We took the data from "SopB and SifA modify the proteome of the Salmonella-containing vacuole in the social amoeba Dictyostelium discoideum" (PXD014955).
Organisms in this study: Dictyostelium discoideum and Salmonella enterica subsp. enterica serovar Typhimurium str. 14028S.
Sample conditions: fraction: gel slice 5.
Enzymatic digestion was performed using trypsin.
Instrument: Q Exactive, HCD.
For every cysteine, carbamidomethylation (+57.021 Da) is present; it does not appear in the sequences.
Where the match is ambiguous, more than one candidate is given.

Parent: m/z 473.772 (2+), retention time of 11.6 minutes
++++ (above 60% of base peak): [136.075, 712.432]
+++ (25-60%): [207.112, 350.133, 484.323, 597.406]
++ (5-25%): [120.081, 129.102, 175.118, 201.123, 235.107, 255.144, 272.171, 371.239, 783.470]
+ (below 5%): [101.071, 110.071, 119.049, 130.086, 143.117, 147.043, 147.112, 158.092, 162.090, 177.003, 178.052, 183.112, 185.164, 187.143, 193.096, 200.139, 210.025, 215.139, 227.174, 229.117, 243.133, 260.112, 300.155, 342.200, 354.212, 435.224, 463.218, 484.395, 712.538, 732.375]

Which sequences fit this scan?
YADIIVPR
How sure: 99%
Alternatives: nothing close

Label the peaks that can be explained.
136.08 (imm Y), 158.09 (y1-NH3), 175.12 (y1), 201.12 (int(DI-CO)), 207.11 (a2), 227.17 (int(II)), 229.12 (int(DI)), 235.11 (b2), 255.14 (y2-NH3), 272.17 (y2), 300.16 (int(ADI)), 342.20 (int(DII)), 350.13 (b3), 354.21 (y3-NH3), 371.24 (y3), 435.22 (a4), 463.22 (b4), 484.32 (y4), 597.41 (y5), 712.43 (y6), 783.47 (y7)